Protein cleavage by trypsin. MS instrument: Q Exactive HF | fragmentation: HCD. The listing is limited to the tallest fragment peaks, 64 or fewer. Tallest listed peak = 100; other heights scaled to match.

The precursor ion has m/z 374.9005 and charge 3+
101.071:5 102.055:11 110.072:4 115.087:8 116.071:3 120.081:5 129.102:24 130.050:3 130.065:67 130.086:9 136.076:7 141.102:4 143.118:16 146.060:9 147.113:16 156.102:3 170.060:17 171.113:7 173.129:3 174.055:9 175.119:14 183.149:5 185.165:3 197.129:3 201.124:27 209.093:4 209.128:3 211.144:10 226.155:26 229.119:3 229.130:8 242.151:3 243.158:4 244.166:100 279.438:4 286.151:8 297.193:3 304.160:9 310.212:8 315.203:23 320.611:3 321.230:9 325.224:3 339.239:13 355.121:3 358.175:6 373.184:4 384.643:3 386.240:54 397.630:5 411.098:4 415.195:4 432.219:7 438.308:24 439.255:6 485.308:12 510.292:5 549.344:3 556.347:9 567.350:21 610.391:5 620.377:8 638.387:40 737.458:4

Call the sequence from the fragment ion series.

The precursor's neutral mass is 1121.680 Da, given m/z 374.9005 and charge 3+.

In the y series, reading runs from the C-terminus and begins at water plus a proton (19.018):
y1 147.113: +128.095 = K
y2 244.166: +97.053 = P
y3 315.203: +71.037 = A
y4 386.240: +71.037 = A
y5 485.308: +99.068 = V
y6 556.347: +71.039 = A
Between the last y ion and the whole peptide (MH+): 566.34 = an unresolved gap

b series, read from the N-terminus, starting from a proton (1.007):
b2 226.155: +225.148 = a gap that fits K + P (order open)
b3 339.239: +113.084 = L/I
b4 438.308: +99.069 = V
b5 567.350: +129.042 = E
b6 638.387: +71.037 = A
b7 737.458: +99.071 = V

What the steps support is {225.148}LVEAVAAPK; they leave the rest open. L stands for leucine or isoleucine, which have the same mass.

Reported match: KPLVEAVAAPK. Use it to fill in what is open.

Gap 225.148 -> KP (225.148)
Calculated mass 1121.681 Da; observed 1121.680 Da.

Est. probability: 99%
Assigned peaks:
imm. E	102.055
y1-H2O	129.102
y1-NH3	130.086
internal AV-CO	143.118
y1	147.113
internal AV	171.113
internal VE-CO	201.124
b2-NH3	209.128
b4-NH3++	211.144
b2	226.155
internal VE	229.119
internal AVA	242.151
y5++	243.158
y2	244.166
y3-H2O	297.193
internal PLV	310.212
y3	315.203
b3-H2O	321.230
b3	339.239
y4	386.240
b4	438.308
internal PLVE	439.255
y5	485.308
internal PLVEA	510.292
b5-H2O	549.344
y6	556.347
b5	567.350
a6	610.391
b6-H2O	620.377
b6	638.387
b7	737.458